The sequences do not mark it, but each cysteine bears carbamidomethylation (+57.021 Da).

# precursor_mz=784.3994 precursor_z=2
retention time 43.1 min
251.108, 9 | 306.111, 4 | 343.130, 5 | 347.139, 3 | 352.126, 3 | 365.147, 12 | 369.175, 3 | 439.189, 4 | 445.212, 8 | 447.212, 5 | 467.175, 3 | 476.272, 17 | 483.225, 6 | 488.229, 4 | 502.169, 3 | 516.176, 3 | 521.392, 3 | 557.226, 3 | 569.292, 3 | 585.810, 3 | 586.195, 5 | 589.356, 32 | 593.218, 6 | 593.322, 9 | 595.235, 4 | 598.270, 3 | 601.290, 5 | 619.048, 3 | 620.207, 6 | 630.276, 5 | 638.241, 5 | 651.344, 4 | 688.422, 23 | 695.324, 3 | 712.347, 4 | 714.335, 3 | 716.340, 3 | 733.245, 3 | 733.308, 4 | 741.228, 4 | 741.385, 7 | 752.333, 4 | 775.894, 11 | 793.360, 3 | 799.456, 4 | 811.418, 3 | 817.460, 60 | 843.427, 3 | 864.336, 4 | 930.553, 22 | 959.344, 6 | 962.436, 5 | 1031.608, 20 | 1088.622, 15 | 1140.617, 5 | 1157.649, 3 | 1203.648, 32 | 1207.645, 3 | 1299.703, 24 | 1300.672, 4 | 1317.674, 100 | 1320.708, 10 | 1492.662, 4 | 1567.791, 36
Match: SYNN[Deamidated]GTIEVLTDLK, probability 99%
PTMs: deamidation on N4
Molecular formula: C68H110N16O26
Theoretical neutral mass: 1566.7777 Da
Error: +4.2 ppm
Explained intensity: 65%
Bond coverage: 9 of 13
Source protein: Aminopeptidase (SAMN05444388_11423, A0A1M5UJM0)
Residues: 235-248
Organism: Flavobacterium johnsoniae
Residues the ladder does not order: S1-Y2, T11-K14
What each peak is:
b3-H2O 347.139
b3 365.147
y4 476.272
y5 589.356
y11-H2O^2 593.322
b6 638.241
y6 688.422
b7-H2O 733.308
p-NH3^2 775.894
y7-H2O 799.456
y7 817.460
y8 930.553
y9 1031.608
y10 1088.622
y11 1203.648
y12-NH3 1300.672
y12 1317.674
p 1567.791

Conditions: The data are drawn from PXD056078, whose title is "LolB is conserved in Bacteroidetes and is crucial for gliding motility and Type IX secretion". Organism(s): Flavobacterium johnsoniae. Proteins were digested with trypsin. The data come from timsTOF Pro.